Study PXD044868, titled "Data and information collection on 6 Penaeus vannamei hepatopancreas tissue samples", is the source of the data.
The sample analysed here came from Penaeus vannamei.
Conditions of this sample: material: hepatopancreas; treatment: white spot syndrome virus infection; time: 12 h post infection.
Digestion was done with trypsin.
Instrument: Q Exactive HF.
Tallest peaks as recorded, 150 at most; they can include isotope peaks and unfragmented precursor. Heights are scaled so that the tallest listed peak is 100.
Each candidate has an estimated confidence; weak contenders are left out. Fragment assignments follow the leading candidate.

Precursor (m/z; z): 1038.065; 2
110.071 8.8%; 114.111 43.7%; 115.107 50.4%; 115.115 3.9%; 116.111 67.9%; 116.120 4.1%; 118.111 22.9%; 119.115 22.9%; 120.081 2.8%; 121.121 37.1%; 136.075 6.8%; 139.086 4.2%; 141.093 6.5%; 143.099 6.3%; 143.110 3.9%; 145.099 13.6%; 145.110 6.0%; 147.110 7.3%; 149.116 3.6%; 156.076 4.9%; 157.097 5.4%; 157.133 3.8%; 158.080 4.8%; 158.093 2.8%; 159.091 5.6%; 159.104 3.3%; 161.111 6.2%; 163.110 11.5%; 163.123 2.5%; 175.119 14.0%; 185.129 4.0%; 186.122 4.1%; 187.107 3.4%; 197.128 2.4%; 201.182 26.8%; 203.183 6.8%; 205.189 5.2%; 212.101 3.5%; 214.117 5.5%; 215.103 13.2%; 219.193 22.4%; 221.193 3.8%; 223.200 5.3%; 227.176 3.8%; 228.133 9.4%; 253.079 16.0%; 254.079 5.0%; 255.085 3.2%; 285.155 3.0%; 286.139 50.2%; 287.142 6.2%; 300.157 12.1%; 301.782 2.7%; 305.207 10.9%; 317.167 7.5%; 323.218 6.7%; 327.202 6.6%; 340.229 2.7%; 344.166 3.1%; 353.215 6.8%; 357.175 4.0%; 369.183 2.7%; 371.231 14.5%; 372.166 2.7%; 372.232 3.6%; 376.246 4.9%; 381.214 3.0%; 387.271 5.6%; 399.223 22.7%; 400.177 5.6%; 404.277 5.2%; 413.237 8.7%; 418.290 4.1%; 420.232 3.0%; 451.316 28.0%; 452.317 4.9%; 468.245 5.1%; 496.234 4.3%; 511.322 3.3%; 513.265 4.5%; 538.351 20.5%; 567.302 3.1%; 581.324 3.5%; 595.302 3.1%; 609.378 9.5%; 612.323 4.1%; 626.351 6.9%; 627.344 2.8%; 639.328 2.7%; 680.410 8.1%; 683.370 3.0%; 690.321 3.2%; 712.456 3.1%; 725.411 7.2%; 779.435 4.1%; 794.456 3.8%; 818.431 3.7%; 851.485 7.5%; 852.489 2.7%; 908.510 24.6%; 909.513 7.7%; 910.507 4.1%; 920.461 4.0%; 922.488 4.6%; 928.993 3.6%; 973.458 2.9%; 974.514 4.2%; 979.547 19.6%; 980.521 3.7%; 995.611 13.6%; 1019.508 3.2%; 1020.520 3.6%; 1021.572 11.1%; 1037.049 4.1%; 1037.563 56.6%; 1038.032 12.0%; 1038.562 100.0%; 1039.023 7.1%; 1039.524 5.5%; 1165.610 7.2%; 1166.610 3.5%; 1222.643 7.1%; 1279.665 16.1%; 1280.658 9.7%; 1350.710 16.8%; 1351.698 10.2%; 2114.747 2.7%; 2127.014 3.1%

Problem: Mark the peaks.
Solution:
451.316 y1
538.351 y2
609.378 y3
680.410 y4
794.456 y5
851.485 y6
908.510 y7
979.547 y8
1165.610 y9
1222.643 y10
1279.665 y11
1350.710 y12
215.103 b2
286.139 b3
399.223 b4
626.351 b6
725.411 b7
922.488 y17-NH3^2+
381.214 b4-H2O
779.435 b8-NH3
187.107 a2
371.231 a4
228.133 internal-VAG
285.155 internal-NVA
300.157 internal-DAI
327.202 internal-INV
372.166 internal-AGGW
413.237 internal-DAII
159.091 immonium W
114.111 reporter
115.107 reporter
115.115 reporter
116.111 reporter
116.120 reporter
118.111 reporter
119.115 reporter
121.121 reporter
287.142 b3 isotope
372.232 a4 isotope
452.317 y1 isotope
852.489 y6 isotope
909.513 y7 isotope
1166.610 y9 isotope
1280.658 y11 isotope

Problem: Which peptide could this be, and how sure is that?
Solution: VDAIINVAGGWAGGNAASK[+304.2054] [99%]

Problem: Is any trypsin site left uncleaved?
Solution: No missed sites.